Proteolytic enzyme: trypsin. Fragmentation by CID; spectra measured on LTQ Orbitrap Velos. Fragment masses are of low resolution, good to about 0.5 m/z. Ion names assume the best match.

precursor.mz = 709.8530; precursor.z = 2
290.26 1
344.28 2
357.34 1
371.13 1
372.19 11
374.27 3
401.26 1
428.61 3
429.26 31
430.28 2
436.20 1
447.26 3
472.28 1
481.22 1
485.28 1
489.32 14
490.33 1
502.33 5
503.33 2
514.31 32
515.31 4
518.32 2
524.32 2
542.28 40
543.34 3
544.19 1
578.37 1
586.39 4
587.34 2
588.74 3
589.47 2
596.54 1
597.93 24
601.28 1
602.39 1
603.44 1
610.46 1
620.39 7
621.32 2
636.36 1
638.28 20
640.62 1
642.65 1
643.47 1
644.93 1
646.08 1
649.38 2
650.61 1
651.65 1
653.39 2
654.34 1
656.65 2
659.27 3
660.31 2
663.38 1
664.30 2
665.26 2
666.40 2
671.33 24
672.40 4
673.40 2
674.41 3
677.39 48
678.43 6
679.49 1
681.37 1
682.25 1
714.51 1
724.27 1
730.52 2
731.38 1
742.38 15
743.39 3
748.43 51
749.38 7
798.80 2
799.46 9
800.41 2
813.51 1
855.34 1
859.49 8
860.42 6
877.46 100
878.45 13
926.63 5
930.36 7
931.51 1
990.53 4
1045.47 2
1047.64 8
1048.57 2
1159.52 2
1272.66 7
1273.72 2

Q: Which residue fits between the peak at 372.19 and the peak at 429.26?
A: The spacing comes out at 57.07. That corresponds to glycine (G), residue mass 57.02.

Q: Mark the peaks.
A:
374.27 → y3
489.32 → y4
620.39 → y5
677.39 → y6
748.43 → y7
877.46 → y8
990.53 → y9
1047.64 → y10
597.93 → y11²⁺
372.19 → b3
429.26 → b4
542.28 → b5
671.33 → b6
742.38 → b7
799.46 → b8
930.36 → b9
1272.66 → b12
659.27 → y6-H2O
859.49 → y8-H2O
514.31 → a5
430.28 → b4+i
490.33 → y4+i
543.34 → b5+i
621.32 → y5+i
672.40 → b6+i
678.43 → y6+i
743.39 → b7+i
749.38 → y7+i
800.41 → b8+i
878.45 → y8+i
931.51 → b9+i
1048.57 → y10+i
1273.72 → b12+i

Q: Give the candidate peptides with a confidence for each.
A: [-17.0265]-QLFGIEAGMDNLK [secure, 99%]

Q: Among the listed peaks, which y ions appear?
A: y3, y4, y5, y6, y7, y8, y9, y10 and y11.

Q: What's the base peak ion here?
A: Peak at m/z 877.46, assigned y8: the last 8 residues (EAGMDNLK), charge 1+.

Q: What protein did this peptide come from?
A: Rho-GTPase-activating protein RGD2 (RGD2, P43556), residues 51 to 63.